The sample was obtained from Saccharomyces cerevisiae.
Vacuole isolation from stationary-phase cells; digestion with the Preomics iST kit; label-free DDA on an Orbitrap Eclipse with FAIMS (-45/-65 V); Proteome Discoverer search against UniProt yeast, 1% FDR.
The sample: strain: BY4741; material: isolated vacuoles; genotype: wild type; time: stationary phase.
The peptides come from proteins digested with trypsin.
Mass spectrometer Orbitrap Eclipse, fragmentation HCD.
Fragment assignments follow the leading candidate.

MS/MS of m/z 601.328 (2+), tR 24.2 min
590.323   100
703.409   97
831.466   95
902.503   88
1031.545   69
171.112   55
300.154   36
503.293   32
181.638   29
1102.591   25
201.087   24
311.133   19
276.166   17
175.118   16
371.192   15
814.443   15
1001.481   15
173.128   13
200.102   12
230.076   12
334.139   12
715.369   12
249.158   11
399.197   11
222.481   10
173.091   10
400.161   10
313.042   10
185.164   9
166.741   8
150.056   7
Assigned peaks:
y1: 175.12
y2: 276.17
y4: 503.29
y5: 590.32
y6: 703.41
y7: 831.47
y8: 902.50
y9: 1031.55
y10: 1102.59
b2: 171.11
b3: 300.15
b4: 371.19
y7-NH3: 814.44
internal AE-CO: 173.09
internal AQ: 200.10
internal AE: 201.09
Interpretation: VAEAQLSNITR (99%)
Modified residues: none
Elemental formula: C50H88N16O18
Theoretical neutral mass: 1200.6463 Da
Intensity explained: 79%
Bond coverage: 9 of 10
Observed mass: 1200.641 Da
Stretches of unproven order: N8-I9